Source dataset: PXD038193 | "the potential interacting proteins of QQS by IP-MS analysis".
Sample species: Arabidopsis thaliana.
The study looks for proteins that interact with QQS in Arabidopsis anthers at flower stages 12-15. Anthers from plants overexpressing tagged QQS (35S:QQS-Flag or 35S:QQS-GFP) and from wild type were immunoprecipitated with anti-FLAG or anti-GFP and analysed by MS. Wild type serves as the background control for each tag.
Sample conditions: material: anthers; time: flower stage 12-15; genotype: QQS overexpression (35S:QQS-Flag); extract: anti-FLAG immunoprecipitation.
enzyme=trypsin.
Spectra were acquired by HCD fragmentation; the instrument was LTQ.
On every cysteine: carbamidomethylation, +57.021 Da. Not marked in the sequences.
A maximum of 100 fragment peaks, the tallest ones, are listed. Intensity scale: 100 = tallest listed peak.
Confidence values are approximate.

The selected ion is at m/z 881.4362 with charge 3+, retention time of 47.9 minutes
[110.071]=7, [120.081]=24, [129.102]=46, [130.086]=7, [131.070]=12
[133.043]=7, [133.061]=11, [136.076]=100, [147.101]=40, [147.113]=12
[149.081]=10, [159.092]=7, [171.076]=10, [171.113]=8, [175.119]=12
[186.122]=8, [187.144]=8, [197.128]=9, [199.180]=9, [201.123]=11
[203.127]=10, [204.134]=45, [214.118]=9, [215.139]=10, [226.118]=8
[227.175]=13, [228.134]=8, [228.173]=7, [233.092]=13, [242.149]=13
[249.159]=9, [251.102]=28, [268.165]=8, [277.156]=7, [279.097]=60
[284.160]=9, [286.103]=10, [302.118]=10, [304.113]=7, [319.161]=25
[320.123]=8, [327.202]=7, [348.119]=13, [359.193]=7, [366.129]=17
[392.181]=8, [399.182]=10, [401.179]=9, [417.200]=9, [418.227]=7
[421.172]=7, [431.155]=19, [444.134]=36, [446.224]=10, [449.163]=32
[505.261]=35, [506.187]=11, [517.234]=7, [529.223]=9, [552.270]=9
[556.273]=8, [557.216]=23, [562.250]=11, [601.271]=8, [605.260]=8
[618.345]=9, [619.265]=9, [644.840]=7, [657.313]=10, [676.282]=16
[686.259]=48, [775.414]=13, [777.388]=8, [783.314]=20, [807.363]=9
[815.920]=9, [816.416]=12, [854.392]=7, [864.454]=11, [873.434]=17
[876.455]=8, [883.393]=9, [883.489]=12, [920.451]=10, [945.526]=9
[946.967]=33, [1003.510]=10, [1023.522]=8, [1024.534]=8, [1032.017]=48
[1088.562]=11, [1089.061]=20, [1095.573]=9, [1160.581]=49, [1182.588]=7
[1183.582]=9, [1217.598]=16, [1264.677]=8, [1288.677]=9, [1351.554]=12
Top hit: no confident match
Neutral mass: 2641.287 Da